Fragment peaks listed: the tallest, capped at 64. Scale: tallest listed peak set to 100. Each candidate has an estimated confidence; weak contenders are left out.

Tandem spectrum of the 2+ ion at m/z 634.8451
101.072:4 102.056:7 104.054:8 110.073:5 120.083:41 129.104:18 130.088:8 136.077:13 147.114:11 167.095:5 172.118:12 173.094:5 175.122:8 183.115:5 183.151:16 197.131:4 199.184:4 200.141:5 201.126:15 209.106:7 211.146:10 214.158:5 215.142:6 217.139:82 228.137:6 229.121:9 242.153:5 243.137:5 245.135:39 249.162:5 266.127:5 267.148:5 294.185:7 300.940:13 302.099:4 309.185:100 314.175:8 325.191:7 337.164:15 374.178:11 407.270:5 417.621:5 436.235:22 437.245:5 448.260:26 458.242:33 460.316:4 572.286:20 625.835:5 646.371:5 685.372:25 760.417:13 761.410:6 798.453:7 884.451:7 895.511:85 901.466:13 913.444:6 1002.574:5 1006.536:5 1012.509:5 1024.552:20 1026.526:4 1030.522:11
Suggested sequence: MIEPILNPGER (0.99)
PTMs: none
Formula: C55H93N15O17S
Calculated mass: 1267.6595 Da
Matched intensity: 49%
Order taken from the database: M1-I2, P8-E10
Matched peaks: y1 = 175.12; y4 = 458.24; y5 = 572.29; y6 = 685.37; y7 = 798.45; y8 = 895.51; y8(2+) = 448.26; y9 = 1024.55; b2 = 245.14; b3 = 374.18; y9-18 = 1006.54; a2 = 217.14; precursor-18(2+) = 625.84; internal PI-28 = 183.15; internal LN-28 = 200.14; internal PI = 211.15; internal IE-28 = 215.14; internal LN = 228.14; internal IE = 243.14; internal LNP = 325.19; E immonium = 102.06; M immonium = 104.05

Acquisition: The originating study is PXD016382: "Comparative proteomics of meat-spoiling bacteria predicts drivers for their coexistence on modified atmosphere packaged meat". Experimental condition: material: bacterial cells; medium: meat simulation medium; time: exponential growth phase. The digestion used trypsin. Tandem mass spectra were obtained on Q Exactive HF-X by means of HCD fragmentation.